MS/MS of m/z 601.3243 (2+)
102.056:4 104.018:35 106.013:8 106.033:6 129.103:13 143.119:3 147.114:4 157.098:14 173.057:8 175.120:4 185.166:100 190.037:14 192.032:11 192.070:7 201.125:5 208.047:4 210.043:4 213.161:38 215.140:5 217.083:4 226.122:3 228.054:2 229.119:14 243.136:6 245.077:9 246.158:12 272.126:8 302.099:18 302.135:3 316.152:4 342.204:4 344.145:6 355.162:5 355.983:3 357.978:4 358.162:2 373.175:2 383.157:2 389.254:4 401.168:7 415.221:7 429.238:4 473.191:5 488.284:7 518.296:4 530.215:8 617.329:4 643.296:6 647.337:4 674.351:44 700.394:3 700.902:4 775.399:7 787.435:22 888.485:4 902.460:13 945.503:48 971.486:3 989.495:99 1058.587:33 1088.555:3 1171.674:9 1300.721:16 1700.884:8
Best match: LVSDIGELEAR
Certainty: 99%
Theoretical neutral mass: 1200.6350 Da | Explained intensity: 51% | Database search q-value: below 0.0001 | Protein: Phage shock protein A homolog (ydjF, P54617) | Position in protein: 125-135 | Order not fixed by the main ion series: L8-E9
Ions assigned:
m/z 175.120: y1
m/z 246.158: y2
m/z 488.284: y4
m/z 617.329: y5
m/z 674.351: y6
m/z 787.435: y7
m/z 902.460: y8
m/z 989.495: y9
m/z 1088.555: y10
m/z 213.161: b2
m/z 415.221: b4
m/z 971.486: y9-H2O
m/z 185.166: a2
m/z 201.125: internal DI-CO
m/z 215.140: internal EL-CO
m/z 229.119: internal DI
m/z 243.136: internal EL
m/z 302.135: internal VSD
m/z 316.152: internal SDI
m/z 373.175: internal SDIG
m/z 102.056: imm. E

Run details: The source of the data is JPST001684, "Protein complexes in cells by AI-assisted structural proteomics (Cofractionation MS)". Species sampled: Bacillus subtilis subsp. subtilis str. 168. The sample: strain: 168. Peptides were generated by digestion with trypsin. Spectrometer: Q Exactive.